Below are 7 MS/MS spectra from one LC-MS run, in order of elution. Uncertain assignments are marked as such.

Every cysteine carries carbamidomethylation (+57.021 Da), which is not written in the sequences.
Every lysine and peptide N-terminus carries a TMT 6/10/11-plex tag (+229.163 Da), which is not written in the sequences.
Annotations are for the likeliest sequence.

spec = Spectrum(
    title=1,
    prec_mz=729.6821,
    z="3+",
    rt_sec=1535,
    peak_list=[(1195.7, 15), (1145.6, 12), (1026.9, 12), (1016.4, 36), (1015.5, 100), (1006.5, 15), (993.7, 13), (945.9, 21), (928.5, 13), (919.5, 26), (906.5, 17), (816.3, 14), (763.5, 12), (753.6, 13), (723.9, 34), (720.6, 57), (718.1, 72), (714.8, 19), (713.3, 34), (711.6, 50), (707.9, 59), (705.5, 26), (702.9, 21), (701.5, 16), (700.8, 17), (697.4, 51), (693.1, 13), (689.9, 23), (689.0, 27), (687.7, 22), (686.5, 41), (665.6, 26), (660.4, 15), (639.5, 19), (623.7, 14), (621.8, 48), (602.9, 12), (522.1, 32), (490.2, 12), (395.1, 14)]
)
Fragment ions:
522.1  y7++
621.8  y9++
639.5  y3-NH3
686.5  y10++
723.9  p-H2O+++
1145.6  b8
Possible sequences: {"EQEAEEAETPSTEEK, carrying a sodium ion in place of a proton (+21.982 Da) at an undetermined site": "speculative"}
Measured neutral mass: 2186.024 Da

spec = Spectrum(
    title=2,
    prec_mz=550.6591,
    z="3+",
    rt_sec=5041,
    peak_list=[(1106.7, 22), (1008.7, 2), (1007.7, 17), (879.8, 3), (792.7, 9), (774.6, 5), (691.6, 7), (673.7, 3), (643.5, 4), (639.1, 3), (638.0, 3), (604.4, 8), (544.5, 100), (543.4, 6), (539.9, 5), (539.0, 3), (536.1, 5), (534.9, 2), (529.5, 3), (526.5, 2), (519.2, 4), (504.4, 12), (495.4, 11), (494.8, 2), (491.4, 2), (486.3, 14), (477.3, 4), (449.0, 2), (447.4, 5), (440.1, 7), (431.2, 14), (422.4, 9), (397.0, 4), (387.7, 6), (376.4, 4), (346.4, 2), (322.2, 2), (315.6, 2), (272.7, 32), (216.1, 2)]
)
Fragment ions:
272.7  y3++
376.4  y1
397.0  b5++
431.2  b6-H2O++
447.4  y2
491.4  b2
495.4  b7-H2O++
504.4  b7++
526.5  y3-H2O
544.5  y3
604.4  b3
643.5  y4
691.6  b4
792.7  b5
1007.7  b7
1008.7  b7 M+1
1106.7  b8
Possible sequences: {"FNLSTSQVPAK": "firm"}
Calculated mass: 1648.9554 Da; Matched intensity: 72%; Measured neutral mass: 1648.955 Da; Peptide ends: one end was not made by the enzyme

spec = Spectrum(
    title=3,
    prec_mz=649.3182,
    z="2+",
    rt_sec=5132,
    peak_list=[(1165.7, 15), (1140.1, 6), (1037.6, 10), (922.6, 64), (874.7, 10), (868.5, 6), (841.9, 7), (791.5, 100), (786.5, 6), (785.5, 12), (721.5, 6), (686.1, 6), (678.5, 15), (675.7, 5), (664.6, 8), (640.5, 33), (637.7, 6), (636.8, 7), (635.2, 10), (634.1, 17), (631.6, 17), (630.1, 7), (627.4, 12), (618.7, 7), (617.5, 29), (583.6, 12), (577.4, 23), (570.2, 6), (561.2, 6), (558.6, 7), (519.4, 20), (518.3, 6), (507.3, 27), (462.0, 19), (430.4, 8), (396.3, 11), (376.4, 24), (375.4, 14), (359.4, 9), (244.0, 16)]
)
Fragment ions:
359.4  b1
376.4  y3
430.4  b2
507.3  y4
577.4  b3
640.5  p-H2O++
678.5  b4
721.5  y6
791.5  b5
868.5  y7
922.6  b6
1037.6  b7
1165.7  b8
Possible sequences: {"EAFTIMDQN": "firm"}
Calculated mass: 1296.6223 Da; Matched intensity: 54%; Measured neutral mass: 1296.622 Da; Peptide ends: one end was not made by the enzyme

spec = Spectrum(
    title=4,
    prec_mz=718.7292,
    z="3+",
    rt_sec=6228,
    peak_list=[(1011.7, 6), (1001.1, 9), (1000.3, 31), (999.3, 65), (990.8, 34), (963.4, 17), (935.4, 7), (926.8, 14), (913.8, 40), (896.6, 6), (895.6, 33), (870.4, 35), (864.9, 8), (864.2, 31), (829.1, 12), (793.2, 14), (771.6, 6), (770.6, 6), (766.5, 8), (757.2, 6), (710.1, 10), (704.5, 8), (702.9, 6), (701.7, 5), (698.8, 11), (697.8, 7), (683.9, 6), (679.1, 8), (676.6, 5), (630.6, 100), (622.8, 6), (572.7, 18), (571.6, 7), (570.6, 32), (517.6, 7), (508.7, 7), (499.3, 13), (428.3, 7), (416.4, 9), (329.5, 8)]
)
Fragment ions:
329.5  b1
416.4  y3
428.3  b2
499.3  b3
570.6  b4
571.6  b4 M+1
572.7  b9++
630.6  y11++
757.2  b13++
766.5  b6
770.6  y7
793.2  y14++
864.2  y16++
870.4  b15++
895.6  b7
896.6  b7 M+1
913.8  y17++
926.8  b16++
990.8  b17++
1011.7  y9
Possible sequences: {"VVAAPVEPEQLAGPELQR, carrying a sodium ion in place of a proton (+21.982 Da) at an undetermined site": "good"}
Measured neutral mass: 2153.166 Da

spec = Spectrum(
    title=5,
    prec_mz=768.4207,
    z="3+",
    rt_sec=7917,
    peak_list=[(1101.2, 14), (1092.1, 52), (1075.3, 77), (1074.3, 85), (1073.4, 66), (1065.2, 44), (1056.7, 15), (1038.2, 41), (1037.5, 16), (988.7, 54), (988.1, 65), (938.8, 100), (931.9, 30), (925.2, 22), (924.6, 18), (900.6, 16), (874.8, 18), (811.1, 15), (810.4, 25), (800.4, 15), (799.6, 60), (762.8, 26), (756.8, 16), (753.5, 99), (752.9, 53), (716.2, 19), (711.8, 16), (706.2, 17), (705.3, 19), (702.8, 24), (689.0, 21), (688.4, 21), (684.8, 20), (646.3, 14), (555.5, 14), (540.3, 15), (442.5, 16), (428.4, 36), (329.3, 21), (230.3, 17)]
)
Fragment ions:
329.3  b1
428.4  y4
442.5  b2
555.5  b3
684.8  b4
688.4  y13++
752.9  y14++
762.8  p-H2O+++
799.6  b5
800.4  b5 M+1
810.4  y15++
900.6  a6
931.9  y17++
938.8  b15++
988.1  y18++
1056.7  b7
1065.2  b18++
Possible sequences: {"VIIEDEQLVLGASQEPVGR and a sodium ion in place of a proton (+21.982 Da), position not fixed by the fragments": "tentative"}
Measured neutral mass: 2302.240 Da

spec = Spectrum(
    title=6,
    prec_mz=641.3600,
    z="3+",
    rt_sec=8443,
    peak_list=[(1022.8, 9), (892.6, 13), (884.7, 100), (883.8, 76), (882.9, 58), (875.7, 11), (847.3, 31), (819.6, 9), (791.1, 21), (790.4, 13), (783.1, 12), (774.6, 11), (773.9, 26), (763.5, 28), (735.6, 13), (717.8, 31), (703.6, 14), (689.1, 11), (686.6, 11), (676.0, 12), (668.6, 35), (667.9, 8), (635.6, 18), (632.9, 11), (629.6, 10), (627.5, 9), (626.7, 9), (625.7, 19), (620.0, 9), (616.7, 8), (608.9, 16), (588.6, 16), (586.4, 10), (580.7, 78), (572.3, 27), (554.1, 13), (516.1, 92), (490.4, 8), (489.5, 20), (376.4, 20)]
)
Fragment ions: none made
Possible sequences: no confident match
Measured neutral mass: 1921.058 Da

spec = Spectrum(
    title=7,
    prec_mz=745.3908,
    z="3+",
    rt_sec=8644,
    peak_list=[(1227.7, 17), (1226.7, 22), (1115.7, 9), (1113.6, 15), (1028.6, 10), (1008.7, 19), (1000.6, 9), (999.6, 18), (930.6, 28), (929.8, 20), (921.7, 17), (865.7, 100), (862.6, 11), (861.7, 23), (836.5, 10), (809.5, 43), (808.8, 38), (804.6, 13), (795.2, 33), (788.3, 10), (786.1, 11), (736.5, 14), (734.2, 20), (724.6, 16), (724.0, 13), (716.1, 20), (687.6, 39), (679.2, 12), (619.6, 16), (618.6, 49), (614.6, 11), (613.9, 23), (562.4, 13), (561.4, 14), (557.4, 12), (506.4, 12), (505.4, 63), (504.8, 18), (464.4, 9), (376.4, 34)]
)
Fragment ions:
376.4  y1
464.4  b2
505.4  y2
506.4  y2 M+1
557.4  b8++
561.4  y7++
613.9  b9++
618.6  y3 or y8++
687.6  b10++
716.1  b11++
804.6  y4
808.8  b12++
836.5  b6
861.7  y5
862.6  y5 M+1
865.7  b13++
921.7  y14++
999.6  b7
1000.6  b7 M+1
1008.7  y6
1113.6  b8
1226.7  b9
1227.7  b9 M+1
Possible sequences: {"YAGTVDYNIM(+15.99)GWLEK": "firm"}
Calculated mass: 2233.1495 Da; Matched intensity: 66%; Measured neutral mass: 2233.151 Da; Peptide ends: one end was not made by the enzyme

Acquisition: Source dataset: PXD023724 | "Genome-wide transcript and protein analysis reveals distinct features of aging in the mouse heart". Organism: Mus musculus. The sample: strain: Diversity Outbred; material: heart; mixed in run: 10 mice of ages 6, 12 and 18 months, both sexes. The peptides result from digestion with trypsin. Run on Orbitrap Fusion, fragmented with CID. Fragments were measured at unit resolution, so match them within 0.5 m/z.